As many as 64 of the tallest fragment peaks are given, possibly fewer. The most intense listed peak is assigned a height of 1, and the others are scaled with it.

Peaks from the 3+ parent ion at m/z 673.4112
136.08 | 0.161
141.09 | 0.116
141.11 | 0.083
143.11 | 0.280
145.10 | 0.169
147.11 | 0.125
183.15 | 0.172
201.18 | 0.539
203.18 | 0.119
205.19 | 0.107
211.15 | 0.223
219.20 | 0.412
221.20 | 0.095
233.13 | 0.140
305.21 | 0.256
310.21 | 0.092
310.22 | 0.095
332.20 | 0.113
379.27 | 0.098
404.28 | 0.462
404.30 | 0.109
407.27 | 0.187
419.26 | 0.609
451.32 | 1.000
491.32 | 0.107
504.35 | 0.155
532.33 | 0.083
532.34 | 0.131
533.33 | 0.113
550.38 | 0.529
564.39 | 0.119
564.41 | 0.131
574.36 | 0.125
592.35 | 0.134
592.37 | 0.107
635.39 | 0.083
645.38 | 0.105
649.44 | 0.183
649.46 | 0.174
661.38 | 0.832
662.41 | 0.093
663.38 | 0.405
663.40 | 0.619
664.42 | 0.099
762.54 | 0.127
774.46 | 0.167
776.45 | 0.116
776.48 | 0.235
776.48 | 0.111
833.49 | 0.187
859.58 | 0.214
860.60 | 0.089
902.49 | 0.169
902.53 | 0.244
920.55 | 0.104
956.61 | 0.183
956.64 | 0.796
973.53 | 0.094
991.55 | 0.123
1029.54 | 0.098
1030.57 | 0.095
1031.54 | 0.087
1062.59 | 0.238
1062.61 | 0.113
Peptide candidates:
1) [+304.2054]-VSTALGSAAPPLVVK[+304.2054] [near certain]
Formula: C78[13C]14H160N22[15N]2O25
Calculated mass: 2017.2397 Da
Intensity explained: 38%
Cleavages seen: 13 of 14
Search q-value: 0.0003
Observed mass: 2017.212 Da
Stretches of unproven order: none
Peaks accounted for: 310.21 = PLV internal, 404.28 = b1, 451.32 = y1, 491.32 = b2, 550.38 = y2, 574.36 = b3-H2O, 592.37 = b3, 645.38 = b4-H2O, 649.46 = y3, 663.40 = b4, 762.54 = y4, 776.48 = b5, 833.49 = b6, 859.58 = y5, 902.53 = b7-H2O, 920.55 = b7, 956.64 = y6, 1062.61 = b9

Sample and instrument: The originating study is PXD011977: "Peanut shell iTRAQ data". The origin of the sample is Arachis hypogaea. Sample details: run type: fraction series; material: shell; extract: high-pH reversed-phase peptide fraction; itraq channels: mixed treatment conditions. The peptides come from proteins digested with trypsin. Measured on TripleTOF 5600.